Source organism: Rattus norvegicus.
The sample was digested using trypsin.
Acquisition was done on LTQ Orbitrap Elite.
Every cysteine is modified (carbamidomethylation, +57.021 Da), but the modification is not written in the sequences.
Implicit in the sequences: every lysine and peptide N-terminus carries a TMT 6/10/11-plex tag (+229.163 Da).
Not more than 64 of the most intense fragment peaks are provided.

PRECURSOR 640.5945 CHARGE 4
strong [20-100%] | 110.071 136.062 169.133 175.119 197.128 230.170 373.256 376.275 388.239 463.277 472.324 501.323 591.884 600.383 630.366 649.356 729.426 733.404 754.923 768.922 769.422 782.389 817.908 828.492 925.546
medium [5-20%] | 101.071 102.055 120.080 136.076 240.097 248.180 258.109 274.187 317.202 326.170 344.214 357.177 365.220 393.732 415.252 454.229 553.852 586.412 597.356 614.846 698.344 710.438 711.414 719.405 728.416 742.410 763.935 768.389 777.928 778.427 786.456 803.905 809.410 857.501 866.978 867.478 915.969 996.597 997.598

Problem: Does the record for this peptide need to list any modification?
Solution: Yes, it has phosphorylation on S11.

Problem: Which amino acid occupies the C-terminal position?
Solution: R, arginine.

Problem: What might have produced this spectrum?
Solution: SALEVGAQSRS(ph)PAAPVEQVVVR
Certainty: strong
Not ruled out: SALEVGAQS(ph)RSPAAPVEQVVVR, very weak
Localization is not certain.

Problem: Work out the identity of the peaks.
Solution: 175.119 is y1, 274.187 is y2, 373.256 is y3, 472.324 is y4, 600.383 is y5, 365.220 is y6^2, 828.492 is y7, 925.546 is y8, 463.277 is y8^2, 317.202 is b1, 388.239 is b2, 501.323 is b3, 630.366 is b4, 786.456 is b6, 614.846 is b10^2, 698.344 is b11^2, 782.389 is b13^2, 817.908 is b14^2, 915.969 is b16^2, 649.356 is b11-H3PO4^2, 733.404 is b13-H3PO4^2, 768.922 is b14-H3PO4^2, 866.978 is b16-H3PO4^2, 169.133 is PV-CO internal, 197.128 is PV internal, 240.097 is EQ-H2O internal, 258.109 is EQ internal, 326.170 is PVE internal, 357.177 is VEQ internal, 454.229 is PVEQ internal, 101.071 is imm Q, 102.055 is imm E, 230.170 is whole tag, 769.422 is b14-H3PO4^2+i, 867.478 is b16-H3PO4^2+i

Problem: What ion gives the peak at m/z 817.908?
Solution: m/z 817.908 corresponds to b14^2, i.e. the first 14 residues (SALEVGAQSRSPAA), charge 2+.

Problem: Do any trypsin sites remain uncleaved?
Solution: 1, after R10.